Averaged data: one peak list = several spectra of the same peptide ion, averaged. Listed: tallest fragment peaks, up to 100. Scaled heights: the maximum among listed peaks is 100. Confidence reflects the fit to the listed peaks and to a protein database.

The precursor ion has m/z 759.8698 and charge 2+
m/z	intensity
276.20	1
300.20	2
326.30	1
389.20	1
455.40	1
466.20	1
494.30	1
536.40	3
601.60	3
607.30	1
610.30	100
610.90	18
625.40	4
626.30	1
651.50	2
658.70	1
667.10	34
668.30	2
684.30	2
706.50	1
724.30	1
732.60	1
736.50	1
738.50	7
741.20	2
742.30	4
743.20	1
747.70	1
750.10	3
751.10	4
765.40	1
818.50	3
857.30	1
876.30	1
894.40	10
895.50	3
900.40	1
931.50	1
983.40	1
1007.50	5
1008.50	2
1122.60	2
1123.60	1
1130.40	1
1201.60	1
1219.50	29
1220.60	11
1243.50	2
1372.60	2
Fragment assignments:
* 536.40 = y(4)
* 894.40 = y(7) +END
* 1007.50 = y(8) +L
* 1122.60 = y(9) +D
* 1219.50 = y(10) +P
* 610.30 = y(10)++
* 667.10 = y(11)++ +L
* 625.40 = b(6)
* 1243.50 = b(11)
* 601.60 = y(10)-H2O++
* 751.10 = parent-H2O++
* 626.30 = b(6) iso1
* 895.50 = y(7) iso1
* 1008.50 = y(8) iso1
* 1123.60 = y(9) iso1
* 1220.60 = y(10) iso1
Rank 1: GELPDLENDFIEK
Match confidence: 99%
Modifications: none | Formula: C67H103N15O25 | Share of listed intensity explained: 75% | Cleavages seen: 7 of 12 | Species: Schizosaccharomyces pombe

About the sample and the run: organism=Schizosaccharomyces pombe. These are CID spectra. Fragment tolerance: 0.5 m/z.